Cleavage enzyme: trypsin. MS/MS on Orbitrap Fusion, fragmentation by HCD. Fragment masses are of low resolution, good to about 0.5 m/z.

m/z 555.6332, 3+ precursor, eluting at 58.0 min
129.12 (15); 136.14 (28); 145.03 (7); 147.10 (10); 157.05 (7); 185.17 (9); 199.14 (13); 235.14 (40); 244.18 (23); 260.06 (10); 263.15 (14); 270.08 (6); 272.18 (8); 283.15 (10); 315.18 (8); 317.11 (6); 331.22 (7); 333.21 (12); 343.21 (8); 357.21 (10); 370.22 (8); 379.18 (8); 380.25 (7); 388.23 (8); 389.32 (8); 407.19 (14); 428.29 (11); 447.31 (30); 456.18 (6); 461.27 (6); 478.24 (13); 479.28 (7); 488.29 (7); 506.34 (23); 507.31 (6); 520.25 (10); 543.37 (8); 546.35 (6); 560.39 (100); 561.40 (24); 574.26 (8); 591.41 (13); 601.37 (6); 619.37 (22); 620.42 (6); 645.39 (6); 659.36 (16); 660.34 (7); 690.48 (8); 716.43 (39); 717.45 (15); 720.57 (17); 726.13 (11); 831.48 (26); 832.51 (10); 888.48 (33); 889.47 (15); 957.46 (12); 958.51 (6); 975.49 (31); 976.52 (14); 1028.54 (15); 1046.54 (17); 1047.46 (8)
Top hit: VYSGVLASGDGVINSVK (prob. 99%)
Modifications: none | Formula: C73H121N19O25 | Theoretical neutral mass: 1663.8781 Da | Precursor error: -0.2 ppm | Matched intensity: 70% | Backbone bonds with an ion: 13 of 16 | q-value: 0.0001 | Neutral mass: 1663.878 Da
Fragment annotation:
* 147.10 = y1
* 333.21 = y3
* 447.31 = y4
* 560.39 = y5
* 659.36 = y6
* 716.43 = y7
* 831.48 = y8
* 888.48 = y9
* 975.49 = y10
* 1046.54 = y11
* 263.15 = b2
* 407.19 = b4
* 506.34 = b5
* 619.37 = b6
* 690.48 = b7
* 129.12 = y1-H2O
* 315.18 = y3-H2O
* 543.37 = y5-NH3
* 957.46 = y10-H2O
* 1028.54 = y11-H2O
* 235.14 = a2
* 379.18 = a4
* 478.24 = a5
* 136.14 = Y immonium
* 507.31 = b5 isotope
* 561.40 = y5 isotope
* 620.42 = b6 isotope
* 660.34 = y6 isotope
* 717.45 = y7 isotope
* 832.51 = y8 isotope
* 889.47 = y9 isotope
* 976.52 = y10 isotope
* 1047.46 = y11 isotope